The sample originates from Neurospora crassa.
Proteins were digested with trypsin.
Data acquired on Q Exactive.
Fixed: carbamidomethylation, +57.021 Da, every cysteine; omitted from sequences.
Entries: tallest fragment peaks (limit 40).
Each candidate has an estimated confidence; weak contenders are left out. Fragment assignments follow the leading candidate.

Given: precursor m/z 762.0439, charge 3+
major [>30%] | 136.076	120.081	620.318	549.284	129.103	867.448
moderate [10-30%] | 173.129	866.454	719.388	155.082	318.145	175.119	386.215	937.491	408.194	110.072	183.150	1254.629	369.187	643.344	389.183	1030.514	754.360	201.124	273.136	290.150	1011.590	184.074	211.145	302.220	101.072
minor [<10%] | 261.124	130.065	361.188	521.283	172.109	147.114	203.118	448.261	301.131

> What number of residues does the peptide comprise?
Length: 19 residues.

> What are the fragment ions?
120.081	immonium F
136.076	immonium Y
155.082	b2-CH4SO
175.119	y1
261.124	internal PY
318.145	internal YPG
369.187	y3-NH3
386.215	y3
389.183	internal PGYA
408.194	internal PYF
549.284	y4
620.318	y5
719.388	y6
754.360	b6
866.454	y7
867.448	b7
937.491	y8
1030.514	b8
1254.629	y11

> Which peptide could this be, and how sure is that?
* M(ox)AKPYFIYPGYAFVAYPNR, 99%

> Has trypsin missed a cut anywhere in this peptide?
No, none.

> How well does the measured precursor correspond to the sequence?
m/z calculated: 762.0468. Resulting error: -3.9 ppm.

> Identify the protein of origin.
Saccharopine dehydrogenase [NADP(+), L-glutamate-forming] (NCU03748, F5HDY3), residues 207 to 225.